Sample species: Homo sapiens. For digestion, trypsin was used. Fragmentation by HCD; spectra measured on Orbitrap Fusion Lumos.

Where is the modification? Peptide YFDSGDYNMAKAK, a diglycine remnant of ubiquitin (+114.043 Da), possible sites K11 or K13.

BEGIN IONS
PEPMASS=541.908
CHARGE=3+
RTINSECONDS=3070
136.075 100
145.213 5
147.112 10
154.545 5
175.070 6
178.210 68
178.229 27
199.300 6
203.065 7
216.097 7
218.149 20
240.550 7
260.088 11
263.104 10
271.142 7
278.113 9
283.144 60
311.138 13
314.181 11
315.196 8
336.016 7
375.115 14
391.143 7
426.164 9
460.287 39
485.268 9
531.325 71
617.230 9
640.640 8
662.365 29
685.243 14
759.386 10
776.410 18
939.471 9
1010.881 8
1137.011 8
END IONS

The site is K11, that is, YFDSGDYNMAK(+114.04)AK. Fits K11, not K13: y1 at 147.112 and y2 at 218.149.

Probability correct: 99%
What each peak is: 147.11: y1; 218.15: y2; 460.29: y3; 531.33: y4; 662.37: y5; 776.41: y6; 939.47: y7; 311.14: b2; 426.16: b3; 685.24: b6; 759.39: y6-NH3; 283.14: a2; 175.07: internal DS-CO; 203.07: internal DS; 260.09: internal DSG; 263.10: internal FD; 278.11: internal YN; 314.18: internal AK(+114.04); 375.12: internal DSGD; 136.08: imm(Y)